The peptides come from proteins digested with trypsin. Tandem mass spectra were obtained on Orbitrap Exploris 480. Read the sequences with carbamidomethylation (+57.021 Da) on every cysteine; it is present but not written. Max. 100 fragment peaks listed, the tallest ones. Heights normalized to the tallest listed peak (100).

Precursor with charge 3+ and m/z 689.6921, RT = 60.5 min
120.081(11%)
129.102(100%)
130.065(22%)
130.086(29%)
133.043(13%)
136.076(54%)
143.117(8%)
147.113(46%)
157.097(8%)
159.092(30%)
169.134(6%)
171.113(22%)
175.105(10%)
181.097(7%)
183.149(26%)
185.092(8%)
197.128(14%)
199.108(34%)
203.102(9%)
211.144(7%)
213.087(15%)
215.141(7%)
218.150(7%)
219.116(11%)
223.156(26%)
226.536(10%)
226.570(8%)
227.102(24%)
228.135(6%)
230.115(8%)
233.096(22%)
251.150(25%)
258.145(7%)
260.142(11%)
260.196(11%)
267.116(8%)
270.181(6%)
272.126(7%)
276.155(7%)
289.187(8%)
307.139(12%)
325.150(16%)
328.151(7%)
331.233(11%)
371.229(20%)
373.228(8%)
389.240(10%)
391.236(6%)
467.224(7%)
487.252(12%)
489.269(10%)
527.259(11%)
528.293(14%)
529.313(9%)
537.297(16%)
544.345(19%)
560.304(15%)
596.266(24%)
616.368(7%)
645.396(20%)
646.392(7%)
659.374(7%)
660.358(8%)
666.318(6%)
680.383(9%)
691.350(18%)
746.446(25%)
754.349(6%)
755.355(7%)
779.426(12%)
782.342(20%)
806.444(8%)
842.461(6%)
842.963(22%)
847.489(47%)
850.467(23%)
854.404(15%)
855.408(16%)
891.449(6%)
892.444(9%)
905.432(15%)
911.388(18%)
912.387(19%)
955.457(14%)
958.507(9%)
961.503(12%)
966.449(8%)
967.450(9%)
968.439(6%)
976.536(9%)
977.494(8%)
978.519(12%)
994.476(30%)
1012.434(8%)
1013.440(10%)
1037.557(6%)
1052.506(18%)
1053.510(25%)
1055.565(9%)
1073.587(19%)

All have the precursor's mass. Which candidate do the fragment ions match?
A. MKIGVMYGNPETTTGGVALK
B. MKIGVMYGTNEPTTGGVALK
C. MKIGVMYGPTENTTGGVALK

Pick A, MKIGVMYGNPETTTGGVALK. Ion matches (b and y): 15 for A, 10 for B and 11 for C.

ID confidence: very high
Marked peaks:
ion	m/z
y(1) +K	147.113
y(2) +L	260.196
y(3) +A	331.233
y(6) +GGV	544.345
y(7) +T	645.396
y(8) +T	746.446
y(9) +T	847.489
y(10) +E	976.536
y(11) +P	1073.587
y(11)++	537.297
b(2) +MK	260.142
b(3) +I	373.228
b(5) +GV	529.313
b(6) +M	660.358
b(9) +YGN	994.476
y(1)-H2O	129.102
y(1)-NH3	130.086
y(10)-H2O	958.507
y(11)-H2O	1055.565
y(11)-H2O++	528.293
GVA internal	228.135
IGV internal	270.181
PET internal	328.151
immonium Y	136.076
Another precursor seems to contribute: HISEEWETPTYMAAEAAK/3 at m/z 688.65, with y(2) 218.150, b(2) 251.150, y(3) 289.187, b(4) 467.224, y(5) 489.269, y(6) 560.304, b(5) 596.266, y(7) 691.350, b(6) 782.342, y(8) 854.404, b(7) 911.388, y(9) 955.457, b(8) 1012.434, y(10) 1052.506